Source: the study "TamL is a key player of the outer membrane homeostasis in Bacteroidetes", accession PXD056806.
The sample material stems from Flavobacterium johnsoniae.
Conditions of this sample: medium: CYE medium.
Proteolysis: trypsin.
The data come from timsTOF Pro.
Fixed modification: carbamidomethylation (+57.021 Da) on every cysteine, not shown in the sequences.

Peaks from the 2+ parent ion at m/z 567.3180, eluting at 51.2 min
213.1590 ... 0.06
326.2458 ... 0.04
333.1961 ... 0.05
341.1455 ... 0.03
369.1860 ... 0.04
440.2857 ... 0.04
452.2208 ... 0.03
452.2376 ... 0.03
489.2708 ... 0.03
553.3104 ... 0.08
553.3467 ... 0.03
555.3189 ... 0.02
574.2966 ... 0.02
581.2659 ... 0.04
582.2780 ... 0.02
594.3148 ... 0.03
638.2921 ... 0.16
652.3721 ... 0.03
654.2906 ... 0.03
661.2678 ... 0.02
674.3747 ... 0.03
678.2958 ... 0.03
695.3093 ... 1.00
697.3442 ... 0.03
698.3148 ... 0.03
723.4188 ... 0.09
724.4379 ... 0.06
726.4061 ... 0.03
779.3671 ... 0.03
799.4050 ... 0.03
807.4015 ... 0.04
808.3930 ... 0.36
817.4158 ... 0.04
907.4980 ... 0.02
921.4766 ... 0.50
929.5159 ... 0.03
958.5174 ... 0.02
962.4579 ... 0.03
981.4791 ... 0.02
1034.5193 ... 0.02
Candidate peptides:
  IVILGGENYR - confident, 99%
Modified residues: none
Molecular formula: C51H84N14O15
Source protein: Phosphoribosylformylglycinamidine synthase (purL, A0A1J7BM76)
Residues: 385-394
Order taken from the database: I1-V2, N8-R10
Peak labels:
213.1590 ... 0.06 <b2>
326.2458 ... 0.04 <b3>
333.1961 ... 0.05 <none>
341.1455 ... 0.03 <none>
369.1860 ... 0.04 <none>
440.2857 ... 0.04 <none>
452.2208 ... 0.03 <y3>
452.2376 ... 0.03 <y8-H2O^2+>
489.2708 ... 0.03 <none>
553.3104 ... 0.08 <none>
553.3467 ... 0.03 <none>
555.3189 ... 0.02 <none>
574.2966 ... 0.02 <none>
581.2659 ... 0.04 <y4>
582.2780 ... 0.02 <none>
594.3148 ... 0.03 <none>
638.2921 ... 0.16 <y5>
652.3721 ... 0.03 <none>
654.2906 ... 0.03 <none>
661.2678 ... 0.02 <none>
674.3747 ... 0.03 <none>
678.2958 ... 0.03 <none>
695.3093 ... 1.00 <y6>
697.3442 ... 0.03 <none>
698.3148 ... 0.03 <none>
723.4188 ... 0.09 <none>
724.4379 ... 0.06 <none>
726.4061 ... 0.03 <none>
779.3671 ... 0.03 <none>
799.4050 ... 0.03 <none>
807.4015 ... 0.04 <none>
808.3930 ... 0.36 <y7>
817.4158 ... 0.04 <none>
907.4980 ... 0.02 <none>
921.4766 ... 0.50 <y8>
929.5159 ... 0.03 <none>
958.5174 ... 0.02 <none>
962.4579 ... 0.03 <none>
981.4791 ... 0.02 <none>
1034.5193 ... 0.02 <none>